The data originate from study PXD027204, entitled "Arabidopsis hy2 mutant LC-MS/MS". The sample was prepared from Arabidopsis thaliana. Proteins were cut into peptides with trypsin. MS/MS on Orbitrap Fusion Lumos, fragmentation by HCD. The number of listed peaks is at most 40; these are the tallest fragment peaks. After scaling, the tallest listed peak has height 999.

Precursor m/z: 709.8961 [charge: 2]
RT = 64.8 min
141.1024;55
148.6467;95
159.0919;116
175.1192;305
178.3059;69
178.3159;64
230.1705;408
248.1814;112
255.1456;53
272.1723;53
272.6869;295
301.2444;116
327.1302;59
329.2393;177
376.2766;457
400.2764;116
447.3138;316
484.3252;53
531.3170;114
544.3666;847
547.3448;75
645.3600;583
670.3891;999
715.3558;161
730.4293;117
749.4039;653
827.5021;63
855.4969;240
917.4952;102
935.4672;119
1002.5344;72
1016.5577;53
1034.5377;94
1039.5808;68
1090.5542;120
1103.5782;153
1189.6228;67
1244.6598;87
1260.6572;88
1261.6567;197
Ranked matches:
  (+229.16)-GFEATAEVLPR (highly likely)
PTMs: a TMT 6/10/11-plex tag on the N-terminus; Formula: C61[13C]4H104N15[15N]O19; Monoisotopic mass: 1417.7768 Da; Precursor mass error: +0.6 ppm; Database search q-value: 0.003
Fragment ions: 230.1705 [cleaved tag], 175.1192 [y(1)], 935.4672 [b(7)], 1034.5377 [b(8)], 255.1456 [y(2)-NH3], 484.3252 [y(4)], 272.1723 [y(2)]